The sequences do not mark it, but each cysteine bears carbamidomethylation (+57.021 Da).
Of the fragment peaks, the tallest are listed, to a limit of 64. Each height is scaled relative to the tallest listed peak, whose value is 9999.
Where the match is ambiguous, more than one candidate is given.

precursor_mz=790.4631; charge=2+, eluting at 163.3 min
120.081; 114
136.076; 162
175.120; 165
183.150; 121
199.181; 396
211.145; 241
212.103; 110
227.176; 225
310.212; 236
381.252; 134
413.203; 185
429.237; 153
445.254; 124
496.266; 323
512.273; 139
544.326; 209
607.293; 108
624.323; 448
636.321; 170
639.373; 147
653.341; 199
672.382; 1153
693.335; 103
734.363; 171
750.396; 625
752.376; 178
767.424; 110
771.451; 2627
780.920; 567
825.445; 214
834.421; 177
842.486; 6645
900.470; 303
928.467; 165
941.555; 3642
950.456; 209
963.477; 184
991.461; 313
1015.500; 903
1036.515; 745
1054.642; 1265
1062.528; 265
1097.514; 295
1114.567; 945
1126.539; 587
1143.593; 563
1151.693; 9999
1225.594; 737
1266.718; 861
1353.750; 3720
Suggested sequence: LLSDPLVAVQVQAAR (very high, 99%)
PTMs: none | Theoretical neutral mass: 1578.9093 Da | Bonds covered: 11 of 14 | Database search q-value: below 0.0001 | Source protein: Splicing factor U2AF subunit (BN1205_062590, B9PWD7)
Interpreted peaks:
- y1, 175.12
- int(PL-CO), 183.15
- a2, 199.18
- int(PL), 211.15
- b2, 227.18
- int(PLV), 310.21
- int(PLVA), 381.25
- int(LSDP), 413.20
- b4, 429.24
- y4, 445.25
- y5, 544.33
- b6, 639.37
- y6, 672.38
- y7, 771.45
- y8, 842.49
- y9, 941.56
- y10, 1054.64
- y11, 1151.69
- y12, 1266.72
- y13, 1353.75

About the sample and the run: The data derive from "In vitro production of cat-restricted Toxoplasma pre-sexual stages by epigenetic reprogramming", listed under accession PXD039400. The study's record names Homo sapiens and Toxoplasma gondii RH. Conditions of this sample: strain: RH AP2XII-1 mAID / AP2XI-2 mAID; material: infected human foreskin fibroblast cells; genotype: AP2XII-1 and AP2XI-2 conditional double knockdown (auxin-inducible degron); treatment: indole-3-acetic acid (AP2 depletion); time: 48 h; medium: DMEM with 10% fetal bovine serum. The protease used was trypsin. The instrument in this experiment was Q Exactive HF.